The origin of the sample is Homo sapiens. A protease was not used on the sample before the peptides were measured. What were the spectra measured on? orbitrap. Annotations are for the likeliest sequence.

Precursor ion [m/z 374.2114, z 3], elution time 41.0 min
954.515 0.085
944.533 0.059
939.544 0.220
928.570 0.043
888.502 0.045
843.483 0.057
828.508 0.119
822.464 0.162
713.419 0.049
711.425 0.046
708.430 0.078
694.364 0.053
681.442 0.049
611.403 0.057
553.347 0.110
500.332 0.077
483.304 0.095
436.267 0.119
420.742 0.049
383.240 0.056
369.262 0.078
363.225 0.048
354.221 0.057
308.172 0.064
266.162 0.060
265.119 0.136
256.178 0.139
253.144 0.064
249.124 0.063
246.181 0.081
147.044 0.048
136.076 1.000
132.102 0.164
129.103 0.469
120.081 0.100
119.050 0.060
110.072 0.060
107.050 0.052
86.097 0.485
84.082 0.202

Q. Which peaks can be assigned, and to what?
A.
Imm-K-NH3: 84.082
Imm-L/I: 86.097
Imm-H: 110.072
Imm-F: 120.081
Imm-Y: 136.076
y2: 246.181
a2: 265.119
internal HK: 266.162
internal GLH: 308.172
y3: 383.240
internal KGLH: 436.267
y5: 553.347
y6: 681.442
y7: 828.508
y8-H2O: 939.544

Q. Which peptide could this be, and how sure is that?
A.
- YEFKGLHKV (very strong, 99%)
Probable second peptide in the scan: RVLNKNYTL [z=3] - y1 132.102, b2 256.178, b3 369.262, b4 483.304, b5 611.403, b7 888.502